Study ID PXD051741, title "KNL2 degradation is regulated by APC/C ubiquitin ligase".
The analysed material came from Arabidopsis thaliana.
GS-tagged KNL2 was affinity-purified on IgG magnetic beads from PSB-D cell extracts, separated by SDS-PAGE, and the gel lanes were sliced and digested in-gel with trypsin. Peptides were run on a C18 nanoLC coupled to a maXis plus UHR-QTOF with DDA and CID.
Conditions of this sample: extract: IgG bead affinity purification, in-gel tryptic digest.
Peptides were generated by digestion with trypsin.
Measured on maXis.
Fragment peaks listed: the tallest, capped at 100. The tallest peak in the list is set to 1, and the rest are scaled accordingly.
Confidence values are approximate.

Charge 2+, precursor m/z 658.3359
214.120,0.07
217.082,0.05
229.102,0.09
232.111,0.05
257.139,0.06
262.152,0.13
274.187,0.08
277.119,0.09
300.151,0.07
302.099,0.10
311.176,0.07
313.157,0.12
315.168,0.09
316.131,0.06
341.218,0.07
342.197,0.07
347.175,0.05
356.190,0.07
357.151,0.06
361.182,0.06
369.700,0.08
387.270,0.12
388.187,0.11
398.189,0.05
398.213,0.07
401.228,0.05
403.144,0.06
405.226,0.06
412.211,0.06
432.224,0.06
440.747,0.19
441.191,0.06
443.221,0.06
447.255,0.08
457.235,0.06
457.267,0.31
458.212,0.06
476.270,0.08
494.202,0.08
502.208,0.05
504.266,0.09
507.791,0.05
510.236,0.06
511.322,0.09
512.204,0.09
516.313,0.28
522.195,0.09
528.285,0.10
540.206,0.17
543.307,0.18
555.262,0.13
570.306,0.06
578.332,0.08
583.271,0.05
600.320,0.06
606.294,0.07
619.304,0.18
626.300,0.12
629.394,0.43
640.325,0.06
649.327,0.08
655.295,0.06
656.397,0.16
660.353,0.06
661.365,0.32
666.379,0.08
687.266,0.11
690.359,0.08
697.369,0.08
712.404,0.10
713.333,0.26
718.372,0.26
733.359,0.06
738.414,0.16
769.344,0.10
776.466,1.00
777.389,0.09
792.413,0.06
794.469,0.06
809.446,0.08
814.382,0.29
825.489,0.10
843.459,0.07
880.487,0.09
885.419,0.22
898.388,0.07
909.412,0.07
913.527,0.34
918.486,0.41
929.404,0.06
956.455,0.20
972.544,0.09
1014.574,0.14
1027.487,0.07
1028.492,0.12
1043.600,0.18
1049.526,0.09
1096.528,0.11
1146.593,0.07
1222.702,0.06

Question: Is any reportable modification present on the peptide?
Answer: None to report.

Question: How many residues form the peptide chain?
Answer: Peptide length = 11 residues.

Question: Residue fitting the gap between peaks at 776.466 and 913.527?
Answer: The gap amounts to 137.061; the matching residue is histidine (H) at residue mass 137.059.

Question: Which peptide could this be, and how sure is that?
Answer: DDATHFLEVIR - confident, 99%

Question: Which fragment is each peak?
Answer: b3 = 302.099, y3 = 387.270, b4 = 403.144, y7²⁺ = 457.267, y8²⁺ = 507.791, y4 = 516.313, b5-H2O = 522.195, b5 = 540.206, y9²⁺ = 543.307, y5 = 629.394, precursor-H2O²⁺ = 649.327, b6 = 687.266, y6 = 776.466, y7 = 913.527, b8 = 929.404, y8 = 1014.574